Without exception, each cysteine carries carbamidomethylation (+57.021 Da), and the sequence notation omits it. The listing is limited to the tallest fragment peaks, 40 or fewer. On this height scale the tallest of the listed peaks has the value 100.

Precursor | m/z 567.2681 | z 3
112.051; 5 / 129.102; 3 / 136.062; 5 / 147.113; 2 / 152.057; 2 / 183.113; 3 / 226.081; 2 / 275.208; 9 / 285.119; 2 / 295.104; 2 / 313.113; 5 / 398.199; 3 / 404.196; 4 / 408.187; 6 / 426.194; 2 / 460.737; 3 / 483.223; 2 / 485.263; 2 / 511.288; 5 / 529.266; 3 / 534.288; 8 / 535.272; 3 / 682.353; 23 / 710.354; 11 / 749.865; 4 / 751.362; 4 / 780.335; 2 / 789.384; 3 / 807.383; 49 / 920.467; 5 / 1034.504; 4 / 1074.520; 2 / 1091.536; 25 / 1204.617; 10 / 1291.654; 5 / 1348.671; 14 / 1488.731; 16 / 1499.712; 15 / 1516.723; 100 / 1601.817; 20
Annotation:
| m/z | ion |
|---|---|
| 129.102 | y1-H2O |
| 147.113 | y1 |
| 183.113 | b2-H3PO4 |
| 275.208 | y2 |
| 398.199 | b5-H3PO4 |
| 404.196 | y8++ |
| 460.737 | y9++ |
| 511.288 | b6-H3PO4 |
| 534.288 | y5 |
| 682.353 | b8-H3PO4 |
| 710.354 | y15++ |
| 780.335 | b8 |
| 807.383 | y8 |
| 920.467 | y9 |
| 1034.504 | y10 |
| 1091.536 | y11 |
| 1204.617 | y12 |
| 1291.654 | y13 |
| 1348.671 | y14 |
| 1488.731 | y16-H3PO4 |
Best match: LS[+79.9663]AGSIGNIGSEGSDKK
Estimated confidence: 99%
Monoisotopic mass: 1698.7826 Da | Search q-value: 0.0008 | Neutral mass: 1698.782 Da

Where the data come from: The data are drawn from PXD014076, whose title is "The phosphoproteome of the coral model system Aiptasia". The sample originates from Exaiptasia diaphana. Urea lysis, FASP trypsin/Lys-C digestion, high pH reversed-phase fractionation, TiO2 phosphopeptide enrichment, nanoLC on C18 with Q Exactive HF (DDA) or Orbitrap Fusion Lumos (DIA). Recorded for this sample: material: whole anemones; extract: TiO2 phosphopeptide enrichment after high pH fractionation. The protein sample was treated with trypsin for digestion. Where isotope peaks gave a fragment's charge, it was converted to its singly charged m/z.